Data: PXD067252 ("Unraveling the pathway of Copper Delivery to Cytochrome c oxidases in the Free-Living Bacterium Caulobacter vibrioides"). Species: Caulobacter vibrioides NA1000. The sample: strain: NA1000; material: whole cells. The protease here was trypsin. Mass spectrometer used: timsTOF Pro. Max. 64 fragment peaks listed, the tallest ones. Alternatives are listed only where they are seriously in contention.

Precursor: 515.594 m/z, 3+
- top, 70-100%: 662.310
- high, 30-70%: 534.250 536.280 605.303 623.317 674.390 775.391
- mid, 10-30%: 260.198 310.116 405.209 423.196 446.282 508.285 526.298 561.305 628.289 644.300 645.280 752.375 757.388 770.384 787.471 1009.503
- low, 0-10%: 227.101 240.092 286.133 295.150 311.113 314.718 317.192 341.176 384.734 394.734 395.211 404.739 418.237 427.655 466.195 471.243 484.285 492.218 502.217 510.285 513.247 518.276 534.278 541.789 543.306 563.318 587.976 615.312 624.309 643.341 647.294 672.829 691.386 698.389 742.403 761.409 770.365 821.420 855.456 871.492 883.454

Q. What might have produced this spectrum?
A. HGDIISFLQETER, secure, 99%

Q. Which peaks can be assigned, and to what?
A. 662.310: y5; 534.250: y4; 605.303: b6-H2O; 623.317: b6; 536.280: b5; 775.391: y6; 423.196: b4; 508.285: a5; 645.280: y5-NH3; 752.375: b7-H2O; 770.384: b7; 310.116: b3; 1009.503: y8; 405.209: y3; 757.388: y6-H2O; 644.300: y5-H2O; 883.454: b8; 518.276: b5-H2O
Further peaks fit a co-eluting peptide: KKPSTSELLDWLK (3+), giving 260.198: y2; 561.305: y4; 674.390: y5; 787.471: y6; 871.492: b8